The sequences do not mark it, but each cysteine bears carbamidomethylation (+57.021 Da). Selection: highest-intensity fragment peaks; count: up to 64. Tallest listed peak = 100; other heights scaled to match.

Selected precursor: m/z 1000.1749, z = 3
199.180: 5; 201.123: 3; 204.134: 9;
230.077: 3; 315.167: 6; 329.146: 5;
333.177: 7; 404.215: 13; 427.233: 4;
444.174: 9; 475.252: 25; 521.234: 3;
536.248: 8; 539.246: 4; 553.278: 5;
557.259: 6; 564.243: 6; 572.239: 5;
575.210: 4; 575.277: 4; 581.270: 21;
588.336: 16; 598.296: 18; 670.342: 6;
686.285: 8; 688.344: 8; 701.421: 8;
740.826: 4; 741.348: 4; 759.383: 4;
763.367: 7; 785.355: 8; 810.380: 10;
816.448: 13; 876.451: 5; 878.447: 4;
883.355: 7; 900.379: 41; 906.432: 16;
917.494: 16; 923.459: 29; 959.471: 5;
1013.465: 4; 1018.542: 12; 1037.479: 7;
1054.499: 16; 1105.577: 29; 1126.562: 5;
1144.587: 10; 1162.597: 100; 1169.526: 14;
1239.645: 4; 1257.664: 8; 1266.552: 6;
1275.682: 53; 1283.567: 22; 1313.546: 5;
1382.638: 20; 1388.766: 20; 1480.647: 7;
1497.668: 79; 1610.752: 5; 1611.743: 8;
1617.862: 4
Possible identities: {"AIGNAGNPDIMDNVDIIIGSTTDIIAAEGK": "near certain"}
Mass error: +2.1 ppm; Bond coverage: 22 of 29; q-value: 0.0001; Peptide ends: one end was not made by the enzyme; Order not fixed by the main ion series: A1-A5, G6-N7, P8-D9, G29-K30
Fragment ions: [(1162.597, "y12"), (1497.668, "b15"), (1275.682, "y13"), (923.459, "b10"), (1105.577, "y11"), (475.252, "y5"), (1283.567, "b13"), (581.270, "b7-17"), (1388.766, "y14"), (1382.638, "b14"), (598.296, "b7"), (917.494, "y9"), (1054.499, "b11"), (588.336, "y6"), (906.432, "b10-17"), (1169.526, "b12"), (816.448, "y8"), (404.215, "y4"), (1018.542, "y10"), (810.380, "b9"), (1144.587, "y12-18"), (444.174, "internal-DNVD"), (204.134, "y2"), (701.421, "y7"), (1611.743, "b16+i"), (686.285, "internal-PDIMDN"), (1257.664, "y13-18"), (1037.479, "b11-17"), (1480.647, "b15-17"), (333.177, "y3"), (315.167, "y3-18"), (1266.552, "b13-17"), (572.239, "internal-PDIMD"), (329.146, "internal-DNV"), (1610.752, "b16"), (427.233, "b5"), (230.077, "internal-DN")]

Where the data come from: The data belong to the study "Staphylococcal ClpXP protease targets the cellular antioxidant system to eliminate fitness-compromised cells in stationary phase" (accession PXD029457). Material from Staphylococcus aureus was analysed. The proteins had been digested by trypsin. These spectra were measured on Orbitrap Fusion Lumos.